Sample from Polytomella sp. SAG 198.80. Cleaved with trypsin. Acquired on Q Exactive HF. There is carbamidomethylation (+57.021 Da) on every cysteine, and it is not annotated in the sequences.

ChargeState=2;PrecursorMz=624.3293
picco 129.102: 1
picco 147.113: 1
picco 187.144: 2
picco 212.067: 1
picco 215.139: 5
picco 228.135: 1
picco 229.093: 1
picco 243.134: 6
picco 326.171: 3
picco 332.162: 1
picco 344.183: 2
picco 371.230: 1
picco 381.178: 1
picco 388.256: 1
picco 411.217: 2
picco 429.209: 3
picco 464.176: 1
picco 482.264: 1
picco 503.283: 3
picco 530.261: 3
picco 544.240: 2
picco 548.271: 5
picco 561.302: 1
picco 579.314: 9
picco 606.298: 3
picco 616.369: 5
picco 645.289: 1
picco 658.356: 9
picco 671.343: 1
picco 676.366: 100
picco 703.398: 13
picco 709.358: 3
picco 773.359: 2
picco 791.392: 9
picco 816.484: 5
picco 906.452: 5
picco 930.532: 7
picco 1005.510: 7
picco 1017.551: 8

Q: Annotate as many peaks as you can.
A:
147.113 → y1 +K
482.264 → y4 +AYT
579.314 → y5 +P
676.366 → y6 +P
791.392 → y7 +D
243.134 → b2 +IE
344.183 → b3 +T
129.102 → y1-H2O
561.302 → y5-H2O
658.356 → y6-H2O
326.171 → b3-H2O
215.139 → a2
332.162 → internal PAY
381.178 → internal DPPA
429.209 → internal PPAY
530.261 → internal PPAYT

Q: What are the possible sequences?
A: IETIDPPAYTK
Est. probability: 0.99